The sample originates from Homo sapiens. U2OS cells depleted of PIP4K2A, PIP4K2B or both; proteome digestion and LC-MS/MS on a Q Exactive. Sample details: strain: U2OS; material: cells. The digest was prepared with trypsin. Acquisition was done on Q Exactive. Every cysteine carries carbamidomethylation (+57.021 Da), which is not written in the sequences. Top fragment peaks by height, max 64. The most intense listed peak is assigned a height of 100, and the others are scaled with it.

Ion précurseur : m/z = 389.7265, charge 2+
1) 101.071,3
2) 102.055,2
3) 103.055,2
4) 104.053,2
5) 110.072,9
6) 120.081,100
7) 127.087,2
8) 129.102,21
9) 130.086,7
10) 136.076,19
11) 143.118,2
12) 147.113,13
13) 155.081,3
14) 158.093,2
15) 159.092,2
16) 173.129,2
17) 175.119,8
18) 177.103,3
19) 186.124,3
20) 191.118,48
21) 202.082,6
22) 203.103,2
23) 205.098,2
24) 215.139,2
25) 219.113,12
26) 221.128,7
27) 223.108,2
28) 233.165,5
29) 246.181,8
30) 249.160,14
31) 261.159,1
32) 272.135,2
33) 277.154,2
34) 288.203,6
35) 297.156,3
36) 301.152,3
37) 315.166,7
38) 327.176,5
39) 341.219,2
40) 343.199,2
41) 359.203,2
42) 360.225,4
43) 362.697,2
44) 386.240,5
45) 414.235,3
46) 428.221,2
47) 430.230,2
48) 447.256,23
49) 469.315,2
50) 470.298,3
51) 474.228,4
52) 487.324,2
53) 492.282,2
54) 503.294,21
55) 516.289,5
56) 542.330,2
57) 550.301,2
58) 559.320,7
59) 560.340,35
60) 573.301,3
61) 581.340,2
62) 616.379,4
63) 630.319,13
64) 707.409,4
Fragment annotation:
- y1, 147.113
- y2, 246.181
- y3, 360.225
- y4, 447.256
- y5, 560.340
- y6, 707.409
- b2, 219.113
- y1-H2O, 129.102
- y1-NH3, 130.086
- y3-NH3, 343.199
- y4-NH3, 430.230
- y5-H2O, 542.330
- a2, 191.118
- SN internal, 202.082
- FI-CO internal, 233.165
- FI internal, 261.159
- ISN-H2O internal, 297.156
- SNV internal, 301.152
- ISN internal, 315.166
- ISNV internal, 414.235
- immonium F, 120.081
Putative peptide: AFISNVK
Certainty: firm
Monoisotopic mass: 777.4385 Da | Precursor error: -0.1 ppm | Share of listed intensity explained: 62% | Source protein: Cytoskeleton-associated protein 5 (CKAP5, Q14008) | Species: Homo sapiens | Precursor neutral mass: 777.438 Da | Order not fixed by the main ion series: none